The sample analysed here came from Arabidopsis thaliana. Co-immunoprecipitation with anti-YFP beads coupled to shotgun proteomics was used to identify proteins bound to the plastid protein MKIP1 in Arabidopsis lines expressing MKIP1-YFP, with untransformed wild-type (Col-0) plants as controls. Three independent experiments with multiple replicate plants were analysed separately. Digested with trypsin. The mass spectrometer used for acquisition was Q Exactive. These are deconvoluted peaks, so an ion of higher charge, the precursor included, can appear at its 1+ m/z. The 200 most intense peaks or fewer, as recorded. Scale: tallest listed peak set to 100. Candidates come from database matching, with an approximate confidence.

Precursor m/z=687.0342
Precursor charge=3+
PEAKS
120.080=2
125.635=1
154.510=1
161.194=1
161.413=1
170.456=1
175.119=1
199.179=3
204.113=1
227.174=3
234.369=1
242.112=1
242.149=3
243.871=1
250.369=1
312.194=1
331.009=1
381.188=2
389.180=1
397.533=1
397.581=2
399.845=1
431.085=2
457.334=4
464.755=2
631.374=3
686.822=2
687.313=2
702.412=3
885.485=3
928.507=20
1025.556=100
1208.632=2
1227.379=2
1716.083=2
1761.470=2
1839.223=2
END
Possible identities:
1) IQVGVFSATMPPEALEITR, very likely
Elemental formula: C92H151N23O28S
Monoisotopic mass: 2058.0820 Da
Precursor error: -0.6 ppm
Matched intensity: 75%
Bonds covered: 6 of 18
Measured neutral mass: 2058.081 Da
Residues whose order the peaks leave open: I1-Q2, V3-M10, P12-E13, L15-T18
Fragment matches:
1025.556 → y9
928.507 → y8
702.412 → y6
885.485 → b9-H2O
631.374 → y5
242.149 → b2
120.080 → imm F
464.755 → y8++
175.119 → y1